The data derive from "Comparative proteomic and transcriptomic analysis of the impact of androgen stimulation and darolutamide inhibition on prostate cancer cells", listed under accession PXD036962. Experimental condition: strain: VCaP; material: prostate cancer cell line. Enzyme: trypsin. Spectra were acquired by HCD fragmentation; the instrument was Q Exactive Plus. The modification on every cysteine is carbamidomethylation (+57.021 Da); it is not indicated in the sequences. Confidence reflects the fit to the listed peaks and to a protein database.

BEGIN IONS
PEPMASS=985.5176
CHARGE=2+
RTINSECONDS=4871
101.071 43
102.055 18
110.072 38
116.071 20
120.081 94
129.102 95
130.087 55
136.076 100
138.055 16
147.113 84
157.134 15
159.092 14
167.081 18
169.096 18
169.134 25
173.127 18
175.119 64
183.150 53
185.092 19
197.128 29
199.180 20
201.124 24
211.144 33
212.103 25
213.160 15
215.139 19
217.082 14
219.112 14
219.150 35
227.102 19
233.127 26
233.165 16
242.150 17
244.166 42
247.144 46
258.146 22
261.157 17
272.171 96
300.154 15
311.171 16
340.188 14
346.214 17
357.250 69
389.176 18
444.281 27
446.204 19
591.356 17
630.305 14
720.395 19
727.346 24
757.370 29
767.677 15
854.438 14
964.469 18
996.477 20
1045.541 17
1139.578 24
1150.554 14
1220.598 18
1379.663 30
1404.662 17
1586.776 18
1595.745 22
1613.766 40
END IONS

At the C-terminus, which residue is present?
Residue: lysine (K).

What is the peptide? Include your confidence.
FVVYEVLREDEFSPLK (prob. 0.99)

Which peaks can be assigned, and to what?
Imm-E (102.055) | Imm-F (120.081) | y(1)-H2O+ (129.102) | y(1)-NH3+ (130.087) | Imm-Y (136.076) | y(1)+ (147.113) | a(2)+ (219.150) | b(2)+ (247.144) | b(3)+ (346.214) | y(3)+ (357.250) | y(4)+ (444.281) | y(5)+ (591.356) | y(6)+ (720.395) | y(8)+ (964.469) | b(11)+ (1379.663) | b(13)-H2O+ (1595.745) | b(13)+ (1613.766)

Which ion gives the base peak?
That peak, m/z 136.076, is Imm-Y: the immonium ion of tyrosine.

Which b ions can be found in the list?
b2, b3, b11 and b13.

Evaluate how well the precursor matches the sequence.
The calculated m/z is 985.5171, so the error is +0.5 ppm.